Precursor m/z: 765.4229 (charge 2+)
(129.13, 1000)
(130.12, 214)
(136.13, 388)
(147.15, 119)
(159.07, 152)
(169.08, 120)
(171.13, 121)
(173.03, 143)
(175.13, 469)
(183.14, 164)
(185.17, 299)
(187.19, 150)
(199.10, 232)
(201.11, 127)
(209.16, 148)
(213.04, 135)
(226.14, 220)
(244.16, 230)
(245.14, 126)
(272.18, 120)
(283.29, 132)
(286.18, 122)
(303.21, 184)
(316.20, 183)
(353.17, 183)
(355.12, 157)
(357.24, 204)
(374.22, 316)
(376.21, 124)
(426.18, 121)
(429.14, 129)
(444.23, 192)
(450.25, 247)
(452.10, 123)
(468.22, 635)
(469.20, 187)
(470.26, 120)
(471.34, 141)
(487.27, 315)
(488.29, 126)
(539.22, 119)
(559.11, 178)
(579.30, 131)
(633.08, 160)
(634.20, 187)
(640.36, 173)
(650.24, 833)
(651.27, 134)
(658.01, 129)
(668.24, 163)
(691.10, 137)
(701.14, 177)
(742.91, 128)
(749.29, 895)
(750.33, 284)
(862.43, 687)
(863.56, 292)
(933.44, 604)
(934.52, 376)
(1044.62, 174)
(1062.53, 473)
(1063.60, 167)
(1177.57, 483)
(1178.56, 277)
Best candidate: [Gln->pyro-Glu]-QLKDEAIVYLAQR
Confidence: secure
Calculated monoisotopic mass: 1528.8249 Da
Mass error: +4.1 ppm
Cleavages seen: 10 of 12
Order not fixed by the main ion series: Q1-K3
Peak annotations:
mz,ion
136.13,imm Y
175.13,y1
303.21,y2
353.17,b3
374.22,y3
450.25,b4-H2O
468.22,b4
487.27,y4
488.29,y4 isotope
579.30,b5-H2O
650.24,y5
668.24,b6
749.29,y6
750.33,y6 isotope
862.43,y7
863.56,y7 isotope
933.44,y8
934.52,y8 isotope
1062.53,y9
1063.60,y9 isotope
1177.57,y10
1178.56,y10 isotope

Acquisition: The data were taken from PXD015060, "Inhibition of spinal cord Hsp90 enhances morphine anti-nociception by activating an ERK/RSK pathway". The analysed material came from Mus musculus. Sample conditions: material: spinal cord lysate; extract: SDS-PAGE gel slice, in-gel trypsin digest. What were the spectra measured on? Orbitrap Fusion Lumos. The fragment scans are low resolution (about ±0.5 m/z).